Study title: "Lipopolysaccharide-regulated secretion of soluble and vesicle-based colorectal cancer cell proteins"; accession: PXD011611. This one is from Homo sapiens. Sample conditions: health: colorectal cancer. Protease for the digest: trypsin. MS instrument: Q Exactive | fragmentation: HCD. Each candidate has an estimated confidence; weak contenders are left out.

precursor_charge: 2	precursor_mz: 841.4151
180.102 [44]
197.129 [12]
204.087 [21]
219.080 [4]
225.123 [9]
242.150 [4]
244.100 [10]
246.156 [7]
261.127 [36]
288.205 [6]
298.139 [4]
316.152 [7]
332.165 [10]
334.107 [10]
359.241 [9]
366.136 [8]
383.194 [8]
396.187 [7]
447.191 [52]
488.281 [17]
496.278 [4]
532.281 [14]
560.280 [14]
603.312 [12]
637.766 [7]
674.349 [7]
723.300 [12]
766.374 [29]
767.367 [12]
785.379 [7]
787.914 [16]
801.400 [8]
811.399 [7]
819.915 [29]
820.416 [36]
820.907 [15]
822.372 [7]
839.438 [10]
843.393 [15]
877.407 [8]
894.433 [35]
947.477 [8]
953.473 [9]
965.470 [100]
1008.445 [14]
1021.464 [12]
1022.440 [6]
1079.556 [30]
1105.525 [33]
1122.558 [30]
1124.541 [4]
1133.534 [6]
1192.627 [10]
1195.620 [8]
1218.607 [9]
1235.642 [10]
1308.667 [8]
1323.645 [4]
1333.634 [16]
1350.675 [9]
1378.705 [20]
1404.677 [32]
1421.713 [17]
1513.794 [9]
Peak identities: 246.156 -> y2 +AR, 359.241 -> y3 +L, 488.281 -> y4 +E, 603.312 -> y5 +D, 766.374 -> y6 +Y, 894.433 -> y7 +Q, 965.470 -> y8 +A, 1122.558 -> y9 +R[Deamidated], 1235.642 -> y10 +I, 1350.675 -> y11 +D, 1421.713 -> y12 +A, 261.127 -> b2 +IM[Oxidation], 332.165 -> b3 +A, 447.191 -> b4 +D, 560.280 -> b5 +I, 877.407 -> y7-NH3, 1105.525 -> y9-NH3, 1218.607 -> y10-NH3, 1333.634 -> y11-NH3, 1404.677 -> y12-NH3, 197.129 -> b2-CH4SO, 383.194 -> b4-CH4SO, 496.278 -> b5-CH4SO, 532.281 -> a5, 219.080 -> internal M[Oxidation]A, 334.107 -> internal M[Oxidation]AD
Proposed sequence: IM[Oxidation]ADIR[Deamidated]AQYDELAR
Assignment confidence: probable
Modified residues: oxidation on M2 and citrullination on R6
Chemical formula: C71H116N20O25S
Theoretical neutral mass: 1680.8141 Da
Matched intensity: 54%
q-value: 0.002
Source protein: Keratin, type I cytoskeletal 18 (KRT18, P05783)
Location: 248-261
Neutral mass: 1680.816 Da
Residues whose order the peaks leave open: I1-M2, A13-R14